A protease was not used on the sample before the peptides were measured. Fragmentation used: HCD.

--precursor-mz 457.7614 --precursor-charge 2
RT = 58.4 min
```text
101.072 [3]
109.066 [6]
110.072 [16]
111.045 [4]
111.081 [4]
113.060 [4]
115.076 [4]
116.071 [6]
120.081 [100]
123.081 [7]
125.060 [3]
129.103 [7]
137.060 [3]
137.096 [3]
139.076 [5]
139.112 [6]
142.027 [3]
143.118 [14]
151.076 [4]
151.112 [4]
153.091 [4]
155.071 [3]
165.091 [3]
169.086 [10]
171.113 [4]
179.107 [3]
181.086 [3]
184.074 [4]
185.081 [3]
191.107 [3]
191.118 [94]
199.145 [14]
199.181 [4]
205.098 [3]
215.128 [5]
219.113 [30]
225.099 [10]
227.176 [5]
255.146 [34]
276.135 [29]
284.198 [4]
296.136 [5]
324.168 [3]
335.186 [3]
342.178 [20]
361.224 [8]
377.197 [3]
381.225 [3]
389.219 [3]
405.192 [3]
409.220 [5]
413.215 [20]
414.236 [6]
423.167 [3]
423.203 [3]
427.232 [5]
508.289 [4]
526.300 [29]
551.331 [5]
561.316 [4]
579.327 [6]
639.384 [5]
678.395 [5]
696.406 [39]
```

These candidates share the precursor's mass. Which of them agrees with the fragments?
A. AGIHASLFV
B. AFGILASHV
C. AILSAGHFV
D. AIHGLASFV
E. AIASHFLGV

B, AFGILASHV. Ion matches (b and y): 0 for A, 9 for B, 0 for C, 0 for D and 0 for E.

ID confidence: almost certain
Assigned peaks:
  255.146 y(2)
  342.178 y(3)
  413.215 y(4)
  526.300 y(5)
  639.384 y(6)
  696.406 y(7)
  219.113 b(2)
  276.135 b(3)
  389.219 b(4)
  324.168 y(3)-H2O
  508.289 y(5)-H2O
  678.395 y(7)-H2O
  191.118 a(2)
  361.224 a(4)
  143.118 int GI-CO
  171.113 int GI
  199.181 int IL-CO
  205.098 int FG
  225.099 int SH
  227.176 int IL
  284.198 int GIL
  296.136 int ASH
  409.220 int LASH
  110.072 imm. H
  120.081 imm. F